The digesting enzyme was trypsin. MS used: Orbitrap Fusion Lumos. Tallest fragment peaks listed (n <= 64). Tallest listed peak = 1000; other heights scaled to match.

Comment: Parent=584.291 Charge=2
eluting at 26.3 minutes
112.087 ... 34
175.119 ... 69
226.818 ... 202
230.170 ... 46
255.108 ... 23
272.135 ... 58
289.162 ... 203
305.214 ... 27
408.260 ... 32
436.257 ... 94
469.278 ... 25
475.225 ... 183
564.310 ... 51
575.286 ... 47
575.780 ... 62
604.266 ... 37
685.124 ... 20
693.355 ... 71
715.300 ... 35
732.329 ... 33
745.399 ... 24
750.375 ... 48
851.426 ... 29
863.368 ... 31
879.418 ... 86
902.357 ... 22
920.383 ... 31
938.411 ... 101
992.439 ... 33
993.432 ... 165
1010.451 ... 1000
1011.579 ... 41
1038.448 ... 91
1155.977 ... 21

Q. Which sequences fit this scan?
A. (+304.21)-MQEGQ(+0.98)NR
Confidence: 0.99
Next best: none found

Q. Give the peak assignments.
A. 175.119 = y1+, 289.162 = y2+, 475.225 = y4+, 604.266 = y5+, 732.329 = y6+, 436.257 = b1+, 564.310 = b2+, 693.355 = b3+, 750.375 = b4+, 879.418 = b5+, 272.135 = y2-NH3+, 715.300 = y6-NH3+, 408.260 = a1+, 851.426 = a5+, 575.286 = precursor-H2O++, 575.780 = precursor-NH3++, 112.087 = imm(R-NH3), 305.214 = intact tag

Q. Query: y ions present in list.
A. y1, y2, y4, y5 and y6.

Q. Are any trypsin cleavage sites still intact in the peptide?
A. No missed cleavages.

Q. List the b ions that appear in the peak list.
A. b1, b2, b3, b4 and b5.

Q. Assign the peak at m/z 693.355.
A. The ion observed at m/z 693.355 is b3+. It represents the first 3 residues (MQE), charge 1+.